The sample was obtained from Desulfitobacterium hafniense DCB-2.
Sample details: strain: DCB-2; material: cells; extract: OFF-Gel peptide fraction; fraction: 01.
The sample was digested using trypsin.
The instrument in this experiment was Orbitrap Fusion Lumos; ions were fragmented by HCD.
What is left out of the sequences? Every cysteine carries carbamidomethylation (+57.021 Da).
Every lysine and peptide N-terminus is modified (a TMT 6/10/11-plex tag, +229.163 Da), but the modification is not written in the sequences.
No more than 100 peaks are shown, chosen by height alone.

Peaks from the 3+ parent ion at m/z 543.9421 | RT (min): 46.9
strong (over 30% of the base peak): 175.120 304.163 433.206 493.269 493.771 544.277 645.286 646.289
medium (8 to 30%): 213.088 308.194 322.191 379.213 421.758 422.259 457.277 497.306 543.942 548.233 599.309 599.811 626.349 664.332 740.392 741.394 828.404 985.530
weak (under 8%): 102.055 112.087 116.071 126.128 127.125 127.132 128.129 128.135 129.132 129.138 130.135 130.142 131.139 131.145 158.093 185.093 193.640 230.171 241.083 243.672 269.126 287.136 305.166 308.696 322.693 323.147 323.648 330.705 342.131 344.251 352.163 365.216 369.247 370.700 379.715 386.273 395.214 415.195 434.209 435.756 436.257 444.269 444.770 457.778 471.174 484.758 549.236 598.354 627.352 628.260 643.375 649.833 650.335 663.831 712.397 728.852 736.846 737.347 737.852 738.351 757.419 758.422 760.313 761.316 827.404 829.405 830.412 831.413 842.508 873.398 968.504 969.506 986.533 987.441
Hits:
1. RQENLDPDEER (near certain, 99%)
Theoretical neutral mass: 1628.7957 Da | Backbone bonds with an ion: 9 of 10 | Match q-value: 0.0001 | Source protein: Uncharacterized protein (Dhaf_2661, B8FW75) | Location: 35-45 | Neutral mass: 1628.804 Da
Fragment ions: 493.269: b6++; 645.286: y5; 493.771: b6++ M+1; 304.163: y2; 646.289: y5 M+1; 175.120: y1; 433.206: y3; 599.811: b8++ M+1; 543.942: p+++; 740.392: b4-NH3; 599.309: b8++; 379.213: b4++; 626.349: b3-NH3; 497.306: b2-NH3; 322.191: b3++; 548.233: y4; 985.530: b6; 213.088: int(DP); 664.332: b9++ M+1; 741.394: b4-NH3 M+1; 323.147: y5++; 158.093: y1-NH3; 757.419: b4; 129.138: tag reporter; 760.313: y6; 968.504: b6-NH3; 129.132: tag reporter; 342.131: int(PDE); 379.715: b4++ M+1; 986.533: b6 M+1; 663.831: b9++; 130.135: tag reporter; 628.260: y5-NH3; 127.125: tag reporter; 102.055: E immonium; 434.209: y3 M+1; 130.142: tag reporter; 435.756: b5++; 131.145: tag reporter; 126.128: tag reporter; 131.139: tag reporter; 305.166: y2 M+1; 127.132: tag reporter; 627.352: b3-NH3 M+1; 128.129: tag reporter; 969.506: b6-NH3 M+1; 386.273: b1; 484.758: b6-NH3++; 128.135: tag reporter; 287.136: y2-NH3; 370.700: b4-NH3++; 322.693: b3++ M+1; 471.174: int(PDEE); 761.316: y6 M+1; 415.195: y3-H2O; 185.093: int(DP-CO); 323.648: y5++ M+1; 193.640: b1++; 112.087: R-NH3 immonium; 758.422: b4 M+1; 643.375: b3; 549.236: y4 M+1; 436.257: b5++ M+1; 873.398: y7; 987.441: y8; 230.171: intact tag